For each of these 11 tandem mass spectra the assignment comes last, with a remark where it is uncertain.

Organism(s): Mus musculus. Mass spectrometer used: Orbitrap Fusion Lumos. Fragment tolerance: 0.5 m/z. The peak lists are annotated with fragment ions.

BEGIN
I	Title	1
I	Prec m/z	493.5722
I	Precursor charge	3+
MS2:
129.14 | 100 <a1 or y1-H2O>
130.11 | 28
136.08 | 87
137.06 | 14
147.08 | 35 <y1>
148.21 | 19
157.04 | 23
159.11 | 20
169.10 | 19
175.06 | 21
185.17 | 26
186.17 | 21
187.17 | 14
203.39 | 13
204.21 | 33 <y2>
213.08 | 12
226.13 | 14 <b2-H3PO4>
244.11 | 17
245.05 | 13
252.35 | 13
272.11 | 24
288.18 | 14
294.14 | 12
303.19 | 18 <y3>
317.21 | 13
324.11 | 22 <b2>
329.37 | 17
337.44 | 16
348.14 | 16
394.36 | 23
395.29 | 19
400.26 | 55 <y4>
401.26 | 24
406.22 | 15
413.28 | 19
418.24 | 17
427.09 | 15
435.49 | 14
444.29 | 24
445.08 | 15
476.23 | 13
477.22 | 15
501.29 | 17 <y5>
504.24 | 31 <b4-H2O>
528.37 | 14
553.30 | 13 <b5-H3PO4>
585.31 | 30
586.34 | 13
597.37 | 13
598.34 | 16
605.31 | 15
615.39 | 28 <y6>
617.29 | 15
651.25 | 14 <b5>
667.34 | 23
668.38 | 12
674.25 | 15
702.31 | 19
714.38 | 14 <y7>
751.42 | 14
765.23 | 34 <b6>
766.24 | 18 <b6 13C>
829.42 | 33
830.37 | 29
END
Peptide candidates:
#1 RS[+79.9663]PTENVNTPVGK | high, 90%
#2 RSPT[+79.9663]ENVNTPVGK | very low, 5%
The doubt is over which residue is modified.
Residues the ladder does not order: R1-S2, P3-E5

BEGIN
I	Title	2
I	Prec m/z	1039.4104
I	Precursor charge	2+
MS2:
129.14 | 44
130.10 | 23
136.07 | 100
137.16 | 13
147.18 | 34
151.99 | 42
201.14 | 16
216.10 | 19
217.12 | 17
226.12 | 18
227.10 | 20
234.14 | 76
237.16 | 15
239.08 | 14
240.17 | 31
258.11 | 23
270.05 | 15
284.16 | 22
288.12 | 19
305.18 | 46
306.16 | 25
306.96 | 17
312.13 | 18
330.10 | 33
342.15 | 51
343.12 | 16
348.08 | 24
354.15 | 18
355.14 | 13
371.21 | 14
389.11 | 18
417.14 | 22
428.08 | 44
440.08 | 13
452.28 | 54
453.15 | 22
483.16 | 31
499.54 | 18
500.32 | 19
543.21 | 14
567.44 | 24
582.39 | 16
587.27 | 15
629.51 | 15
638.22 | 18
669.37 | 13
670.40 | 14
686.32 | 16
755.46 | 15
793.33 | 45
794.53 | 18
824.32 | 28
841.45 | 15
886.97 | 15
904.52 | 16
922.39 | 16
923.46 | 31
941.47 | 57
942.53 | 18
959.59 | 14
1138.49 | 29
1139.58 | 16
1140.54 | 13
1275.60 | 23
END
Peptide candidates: unidentified

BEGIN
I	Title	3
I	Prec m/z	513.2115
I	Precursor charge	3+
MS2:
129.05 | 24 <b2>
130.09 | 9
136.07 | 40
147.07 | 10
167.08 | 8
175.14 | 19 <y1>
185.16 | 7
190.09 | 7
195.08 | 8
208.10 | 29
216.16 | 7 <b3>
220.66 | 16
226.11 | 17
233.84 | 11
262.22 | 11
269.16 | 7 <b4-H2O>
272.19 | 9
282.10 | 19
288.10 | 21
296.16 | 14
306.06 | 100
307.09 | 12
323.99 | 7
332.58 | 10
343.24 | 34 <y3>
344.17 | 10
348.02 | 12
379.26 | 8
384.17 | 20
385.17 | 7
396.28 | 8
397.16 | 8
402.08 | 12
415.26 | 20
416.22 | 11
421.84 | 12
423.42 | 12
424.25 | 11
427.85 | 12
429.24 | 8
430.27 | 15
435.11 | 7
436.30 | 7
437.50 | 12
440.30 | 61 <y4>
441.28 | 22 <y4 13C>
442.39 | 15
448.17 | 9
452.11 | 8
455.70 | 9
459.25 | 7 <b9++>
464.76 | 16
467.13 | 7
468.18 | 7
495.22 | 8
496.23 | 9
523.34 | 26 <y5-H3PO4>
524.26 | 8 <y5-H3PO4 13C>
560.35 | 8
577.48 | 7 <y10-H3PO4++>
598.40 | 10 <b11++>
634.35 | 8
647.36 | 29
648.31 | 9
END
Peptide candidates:
#1 GASAHTS[+79.9663]PQT[+79.9663]PPAR | moderate, 70%
#2 GASAHT[+79.9663]S[+79.9663]PQTPPAR | very low, 15%
#3 GASAHT[+79.9663]SPQT[+79.9663]PPAR | very low, 10%
The doubt is over which residue is modified.

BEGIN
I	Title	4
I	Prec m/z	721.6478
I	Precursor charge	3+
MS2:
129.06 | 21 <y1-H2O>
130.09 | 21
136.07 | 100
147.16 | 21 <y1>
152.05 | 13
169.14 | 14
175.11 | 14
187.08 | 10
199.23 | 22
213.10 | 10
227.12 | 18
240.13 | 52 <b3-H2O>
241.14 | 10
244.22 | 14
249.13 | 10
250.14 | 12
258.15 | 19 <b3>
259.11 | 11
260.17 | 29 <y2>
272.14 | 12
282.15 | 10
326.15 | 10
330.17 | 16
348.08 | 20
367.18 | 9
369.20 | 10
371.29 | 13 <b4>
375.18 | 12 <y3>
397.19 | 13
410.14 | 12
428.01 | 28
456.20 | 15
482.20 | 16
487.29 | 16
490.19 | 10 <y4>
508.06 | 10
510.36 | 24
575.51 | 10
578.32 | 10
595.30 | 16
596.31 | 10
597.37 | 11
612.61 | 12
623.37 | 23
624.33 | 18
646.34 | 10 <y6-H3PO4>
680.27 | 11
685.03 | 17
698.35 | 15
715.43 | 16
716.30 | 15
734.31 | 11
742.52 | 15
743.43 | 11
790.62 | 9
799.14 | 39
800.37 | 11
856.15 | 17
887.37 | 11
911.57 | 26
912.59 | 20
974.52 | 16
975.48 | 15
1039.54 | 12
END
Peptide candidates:
#1 GSIILDSGHLS[+79.9663]TASS[+79.9663]SDDLK | very low, 20%
#2 GSIILDSGHLST[+79.9663]ASS[+79.9663]SDDLK | very low, 15%
#3 GSIILDSGHLST[+79.9663]ASSS[+79.9663]DDLK | very low, 10%
#4 GSIILDSGHLSTAS[+79.9663]S[+79.9663]SDDLK | very low, 10%
The doubt is over which residue is modified.

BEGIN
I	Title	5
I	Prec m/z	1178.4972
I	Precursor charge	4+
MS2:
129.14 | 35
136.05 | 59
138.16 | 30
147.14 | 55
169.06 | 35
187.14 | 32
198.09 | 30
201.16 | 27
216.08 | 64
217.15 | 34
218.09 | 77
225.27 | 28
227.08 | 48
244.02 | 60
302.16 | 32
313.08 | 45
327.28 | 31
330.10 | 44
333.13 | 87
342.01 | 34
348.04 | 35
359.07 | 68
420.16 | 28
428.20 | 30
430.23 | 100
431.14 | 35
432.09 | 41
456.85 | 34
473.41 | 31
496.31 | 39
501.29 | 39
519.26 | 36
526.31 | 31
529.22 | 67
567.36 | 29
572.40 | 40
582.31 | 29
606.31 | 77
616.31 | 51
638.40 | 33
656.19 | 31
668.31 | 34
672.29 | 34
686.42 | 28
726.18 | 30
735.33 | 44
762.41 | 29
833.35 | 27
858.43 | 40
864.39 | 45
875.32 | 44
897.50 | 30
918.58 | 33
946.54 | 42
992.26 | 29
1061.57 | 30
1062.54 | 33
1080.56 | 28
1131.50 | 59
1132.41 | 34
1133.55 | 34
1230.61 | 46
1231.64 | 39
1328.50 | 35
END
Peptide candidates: none found

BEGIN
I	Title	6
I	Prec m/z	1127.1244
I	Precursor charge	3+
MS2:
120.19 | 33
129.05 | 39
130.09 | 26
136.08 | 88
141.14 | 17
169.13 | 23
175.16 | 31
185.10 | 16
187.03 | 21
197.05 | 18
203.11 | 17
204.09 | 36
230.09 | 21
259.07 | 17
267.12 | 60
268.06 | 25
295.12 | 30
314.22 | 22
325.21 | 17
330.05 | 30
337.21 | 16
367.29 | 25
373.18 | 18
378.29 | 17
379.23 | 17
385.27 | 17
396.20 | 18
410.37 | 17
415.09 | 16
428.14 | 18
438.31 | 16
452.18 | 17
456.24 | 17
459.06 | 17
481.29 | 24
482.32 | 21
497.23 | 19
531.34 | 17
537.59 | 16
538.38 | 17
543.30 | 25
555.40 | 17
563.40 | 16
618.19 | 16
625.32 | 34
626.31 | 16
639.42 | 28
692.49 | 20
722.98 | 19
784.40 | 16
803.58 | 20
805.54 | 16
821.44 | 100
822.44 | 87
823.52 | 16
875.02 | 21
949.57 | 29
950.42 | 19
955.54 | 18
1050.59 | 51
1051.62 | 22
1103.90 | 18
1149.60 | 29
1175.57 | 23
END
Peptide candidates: no reliable match

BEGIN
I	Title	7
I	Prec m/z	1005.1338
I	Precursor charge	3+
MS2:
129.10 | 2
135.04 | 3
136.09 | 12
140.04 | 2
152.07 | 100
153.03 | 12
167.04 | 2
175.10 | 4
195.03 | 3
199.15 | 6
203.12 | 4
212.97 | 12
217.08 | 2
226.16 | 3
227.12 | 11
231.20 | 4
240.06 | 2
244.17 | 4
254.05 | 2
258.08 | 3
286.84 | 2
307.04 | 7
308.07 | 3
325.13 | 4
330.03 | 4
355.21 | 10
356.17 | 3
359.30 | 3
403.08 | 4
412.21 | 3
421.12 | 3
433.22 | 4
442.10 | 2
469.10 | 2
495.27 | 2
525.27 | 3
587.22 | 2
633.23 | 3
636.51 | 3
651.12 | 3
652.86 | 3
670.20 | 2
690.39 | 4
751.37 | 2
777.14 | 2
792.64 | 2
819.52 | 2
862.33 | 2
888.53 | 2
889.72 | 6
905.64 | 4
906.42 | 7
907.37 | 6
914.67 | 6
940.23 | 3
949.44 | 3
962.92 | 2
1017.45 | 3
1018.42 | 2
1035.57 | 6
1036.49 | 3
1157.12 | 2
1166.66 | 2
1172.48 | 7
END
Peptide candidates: unassigned

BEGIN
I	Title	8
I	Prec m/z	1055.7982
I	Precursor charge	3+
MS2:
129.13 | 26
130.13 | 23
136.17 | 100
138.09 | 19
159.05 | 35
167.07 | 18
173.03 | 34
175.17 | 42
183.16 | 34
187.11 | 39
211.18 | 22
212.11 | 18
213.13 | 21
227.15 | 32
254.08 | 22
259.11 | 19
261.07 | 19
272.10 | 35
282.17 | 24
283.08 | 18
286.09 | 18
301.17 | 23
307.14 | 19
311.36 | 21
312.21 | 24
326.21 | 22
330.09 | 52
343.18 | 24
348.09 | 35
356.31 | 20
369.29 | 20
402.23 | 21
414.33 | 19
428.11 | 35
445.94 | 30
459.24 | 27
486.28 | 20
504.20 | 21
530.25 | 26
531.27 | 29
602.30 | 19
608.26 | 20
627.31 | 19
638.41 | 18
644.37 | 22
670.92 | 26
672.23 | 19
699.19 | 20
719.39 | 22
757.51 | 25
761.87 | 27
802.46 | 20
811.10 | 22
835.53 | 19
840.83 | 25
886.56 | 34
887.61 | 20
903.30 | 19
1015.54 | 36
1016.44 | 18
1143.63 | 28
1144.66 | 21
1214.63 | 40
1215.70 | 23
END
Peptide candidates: not identified

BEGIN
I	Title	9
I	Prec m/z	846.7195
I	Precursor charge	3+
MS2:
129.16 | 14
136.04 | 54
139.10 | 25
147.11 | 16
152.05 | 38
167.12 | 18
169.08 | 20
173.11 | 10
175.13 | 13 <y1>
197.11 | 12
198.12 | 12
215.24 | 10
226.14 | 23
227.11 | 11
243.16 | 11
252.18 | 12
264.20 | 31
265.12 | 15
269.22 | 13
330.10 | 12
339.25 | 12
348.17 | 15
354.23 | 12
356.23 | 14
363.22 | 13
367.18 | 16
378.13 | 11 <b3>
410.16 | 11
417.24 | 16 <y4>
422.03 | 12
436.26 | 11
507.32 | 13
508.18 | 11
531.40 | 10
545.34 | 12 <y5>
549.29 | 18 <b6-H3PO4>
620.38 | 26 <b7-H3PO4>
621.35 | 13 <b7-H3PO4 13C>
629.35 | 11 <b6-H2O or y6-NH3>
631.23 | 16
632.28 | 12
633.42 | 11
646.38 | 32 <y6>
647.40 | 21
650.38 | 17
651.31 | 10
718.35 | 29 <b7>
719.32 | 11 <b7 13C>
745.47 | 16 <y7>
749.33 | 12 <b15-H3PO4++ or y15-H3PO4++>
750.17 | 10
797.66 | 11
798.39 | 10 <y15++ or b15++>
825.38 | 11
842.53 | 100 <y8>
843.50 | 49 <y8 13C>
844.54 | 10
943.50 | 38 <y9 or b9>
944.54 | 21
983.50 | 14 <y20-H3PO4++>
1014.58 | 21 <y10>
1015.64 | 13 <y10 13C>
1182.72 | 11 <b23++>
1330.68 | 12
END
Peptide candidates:
#1 LPS[+79.9663]PTAAPQQS[+79.9663]ASQATPVTQGQGR | low, 50%
#2 LPS[+79.9663]PTAAPQQSAS[+79.9663]QATPVTQGQGR | low, 40%
The doubt is over which residue is modified.

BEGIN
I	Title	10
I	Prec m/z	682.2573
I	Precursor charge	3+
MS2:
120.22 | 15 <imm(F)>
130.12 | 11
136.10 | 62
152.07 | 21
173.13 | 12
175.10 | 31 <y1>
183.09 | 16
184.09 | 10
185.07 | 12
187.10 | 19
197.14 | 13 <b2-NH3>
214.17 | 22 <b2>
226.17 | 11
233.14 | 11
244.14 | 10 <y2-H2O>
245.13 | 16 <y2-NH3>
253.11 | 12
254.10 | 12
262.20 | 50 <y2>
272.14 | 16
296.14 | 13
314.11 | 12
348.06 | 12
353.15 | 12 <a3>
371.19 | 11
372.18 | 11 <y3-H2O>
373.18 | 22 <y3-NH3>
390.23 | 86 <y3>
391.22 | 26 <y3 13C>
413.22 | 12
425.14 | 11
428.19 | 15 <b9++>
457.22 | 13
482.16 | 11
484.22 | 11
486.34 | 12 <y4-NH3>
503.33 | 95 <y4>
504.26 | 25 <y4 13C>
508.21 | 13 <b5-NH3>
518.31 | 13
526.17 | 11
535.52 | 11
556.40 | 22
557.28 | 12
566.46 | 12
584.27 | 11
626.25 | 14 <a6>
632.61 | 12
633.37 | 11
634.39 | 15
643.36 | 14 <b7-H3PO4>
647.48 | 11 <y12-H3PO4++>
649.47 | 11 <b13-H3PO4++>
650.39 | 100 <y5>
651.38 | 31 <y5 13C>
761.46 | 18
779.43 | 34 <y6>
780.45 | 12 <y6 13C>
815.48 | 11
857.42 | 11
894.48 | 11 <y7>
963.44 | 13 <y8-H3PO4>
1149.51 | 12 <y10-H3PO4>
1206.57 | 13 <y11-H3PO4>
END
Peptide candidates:
#1 VNS[+79.9663]SGESGGES[+79.9663]DEFLQSR | low, 45%
#2 VNSS[+79.9663]GESGGES[+79.9663]DEFLQSR | very low, 35%
#3 VNSSGES[+79.9663]GGES[+79.9663]DEFLQSR | very low, 20%
The doubt is over which residue is modified.

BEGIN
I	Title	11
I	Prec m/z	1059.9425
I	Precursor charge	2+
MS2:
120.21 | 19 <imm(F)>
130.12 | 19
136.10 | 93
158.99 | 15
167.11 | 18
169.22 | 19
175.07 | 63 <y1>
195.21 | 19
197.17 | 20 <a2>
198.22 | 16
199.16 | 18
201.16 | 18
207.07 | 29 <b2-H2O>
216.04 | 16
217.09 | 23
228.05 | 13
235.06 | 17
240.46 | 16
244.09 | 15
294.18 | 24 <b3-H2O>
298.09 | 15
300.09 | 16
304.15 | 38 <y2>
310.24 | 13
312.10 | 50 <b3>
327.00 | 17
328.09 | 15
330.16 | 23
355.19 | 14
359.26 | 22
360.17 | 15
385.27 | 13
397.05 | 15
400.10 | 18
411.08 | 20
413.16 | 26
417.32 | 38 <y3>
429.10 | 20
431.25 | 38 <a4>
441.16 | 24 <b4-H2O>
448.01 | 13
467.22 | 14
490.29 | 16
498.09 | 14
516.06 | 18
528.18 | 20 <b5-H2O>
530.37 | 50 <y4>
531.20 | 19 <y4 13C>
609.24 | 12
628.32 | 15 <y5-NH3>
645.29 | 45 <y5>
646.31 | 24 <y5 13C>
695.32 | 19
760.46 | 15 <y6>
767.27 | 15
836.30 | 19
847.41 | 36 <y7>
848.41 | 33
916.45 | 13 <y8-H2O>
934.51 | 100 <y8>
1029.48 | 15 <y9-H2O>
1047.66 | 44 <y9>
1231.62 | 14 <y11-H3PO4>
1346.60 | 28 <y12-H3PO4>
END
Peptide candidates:
#1 [-17.0265]-QLSFSEDS[+79.9663]DLSSDDILER | low, 60%
#2 [-17.0265]-QLSFS[+79.9663]EDSDLSSDDILER | very low, 25%
#3 [-17.0265]-QLS[+79.9663]FSEDSDLSSDDILER | very low, 5%
The doubt is over which residue is modified.